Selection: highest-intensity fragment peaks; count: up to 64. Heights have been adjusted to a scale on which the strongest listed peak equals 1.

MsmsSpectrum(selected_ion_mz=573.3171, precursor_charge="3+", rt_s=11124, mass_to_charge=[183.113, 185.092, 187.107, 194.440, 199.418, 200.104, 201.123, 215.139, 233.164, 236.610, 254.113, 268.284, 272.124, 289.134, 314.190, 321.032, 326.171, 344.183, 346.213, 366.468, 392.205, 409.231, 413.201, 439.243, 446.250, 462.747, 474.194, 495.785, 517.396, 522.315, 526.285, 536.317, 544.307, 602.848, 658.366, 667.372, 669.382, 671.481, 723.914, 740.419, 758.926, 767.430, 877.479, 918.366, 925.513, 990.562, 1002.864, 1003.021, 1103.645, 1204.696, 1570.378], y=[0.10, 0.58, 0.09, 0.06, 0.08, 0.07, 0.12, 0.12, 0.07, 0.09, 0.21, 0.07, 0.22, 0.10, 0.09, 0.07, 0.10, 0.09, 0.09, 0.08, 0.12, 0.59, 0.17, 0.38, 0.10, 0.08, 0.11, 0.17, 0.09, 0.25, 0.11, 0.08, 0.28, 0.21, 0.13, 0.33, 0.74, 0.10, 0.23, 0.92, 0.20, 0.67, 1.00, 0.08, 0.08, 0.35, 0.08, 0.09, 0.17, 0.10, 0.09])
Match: SPSIETLLHAFLPHR
How sure: 99%
Mods: none | Chemical formula: C79H124N22O21 | Theoretical neutral mass: 1716.9311 Da | Matched intensity: 77% | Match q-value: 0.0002 | Protein match: Oxidoreductase, short-chain dehydrogenase/reductase family (CT1774, Q8KBL2) | Protein positions: 128-142 | Neutral mass: 1716.929 Da | Peptide ends: one end was not made by the enzyme
Annotated peaks:
| m/z | ion |
|---|---|
| 183.11 | int. SI-H2O |
| 185.09 | b2 |
| 201.12 | int. SI |
| 215.14 | int. TL |
| 254.11 | b3-H2O |
| 272.12 | b3 |
| 326.17 | int. IET-H2O |
| 344.18 | int. IET |
| 392.21 | y3-NH3 |
| 409.23 | y3 |
| 439.24 | y7²⁺ |
| 495.79 | y8²⁺ |
| 522.32 | y4 |
| 544.31 | y14³⁺ |
| 602.85 | y10²⁺ |
| 658.37 | y11-H2O²⁺ |
| 667.37 | y11²⁺ |
| 669.38 | y5 |
| 723.91 | y12²⁺ |
| 740.42 | y6 |
| 767.43 | y13²⁺ |
| 877.48 | y7 |
| 990.56 | y8 |
| 1103.65 | y9 |
| 1204.70 | y10 |

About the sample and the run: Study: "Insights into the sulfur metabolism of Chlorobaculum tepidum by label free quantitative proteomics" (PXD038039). organism=Chlorobaculum tepidum TLS. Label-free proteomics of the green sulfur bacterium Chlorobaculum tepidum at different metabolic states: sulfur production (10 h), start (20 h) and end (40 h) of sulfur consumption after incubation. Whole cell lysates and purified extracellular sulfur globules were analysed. Sample details: material: whole cell lysate; time: 40 hours post incubation. The proteins had been digested by trypsin. The peptide ions were fragmented by HCD.